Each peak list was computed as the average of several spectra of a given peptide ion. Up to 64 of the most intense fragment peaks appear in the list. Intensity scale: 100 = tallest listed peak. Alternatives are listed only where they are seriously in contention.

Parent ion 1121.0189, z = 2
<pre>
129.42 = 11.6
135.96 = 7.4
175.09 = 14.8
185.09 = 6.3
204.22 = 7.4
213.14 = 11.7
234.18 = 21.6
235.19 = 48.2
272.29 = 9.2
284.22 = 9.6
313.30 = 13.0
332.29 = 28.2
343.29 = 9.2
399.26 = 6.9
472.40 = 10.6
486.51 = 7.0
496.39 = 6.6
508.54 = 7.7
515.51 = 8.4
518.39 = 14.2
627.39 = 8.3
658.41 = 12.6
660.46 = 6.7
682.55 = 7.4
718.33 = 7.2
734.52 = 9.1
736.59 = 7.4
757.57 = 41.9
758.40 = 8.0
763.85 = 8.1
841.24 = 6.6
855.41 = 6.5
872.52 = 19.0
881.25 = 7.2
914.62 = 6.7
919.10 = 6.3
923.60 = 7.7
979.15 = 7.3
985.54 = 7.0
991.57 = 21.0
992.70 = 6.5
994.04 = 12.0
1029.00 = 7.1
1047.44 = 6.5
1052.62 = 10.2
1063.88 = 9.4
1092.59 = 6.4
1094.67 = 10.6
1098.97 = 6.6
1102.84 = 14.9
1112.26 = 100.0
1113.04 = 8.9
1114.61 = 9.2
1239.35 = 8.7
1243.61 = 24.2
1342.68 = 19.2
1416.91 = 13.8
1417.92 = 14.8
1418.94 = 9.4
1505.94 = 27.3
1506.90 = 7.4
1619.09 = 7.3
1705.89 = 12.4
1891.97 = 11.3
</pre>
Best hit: HPDADSLYVEEIDVGEEAPR
Chance of being right: 0.99
Share of listed intensity explained: 56%
Cleavages seen: 16 of 19
Order not shown by the fragments: A4-D5, S6-L7, G15-E16
Annotated peaks: {"y1": 175.09, "y2": 272.29, "y3": 343.29, "y4": 472.40, "y6": 658.41, "y7": 757.57, "y8": 872.52, "y9": 985.54, "y10": 1114.61, "y11": 1243.61, "y12": 1342.68, "y13": 1505.94, "y15": 1705.89, "y17": 1891.97, "y19²⁺": 1052.62, "b2": 235.19, "b7": 736.59, "y8-NH3": 855.41, "b3-H2O": 332.29, "b5-H2O": 518.39, "b7-H2O": 718.33, "p-H2O²⁺": 1112.26, "y7+i": 758.40, "y13+i": 1506.90}

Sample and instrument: The analysed material came from Zea mays. Precursor fragmentation: HCD. Low-resolution MS/MS; allow 0.5 m/z on fragment masses.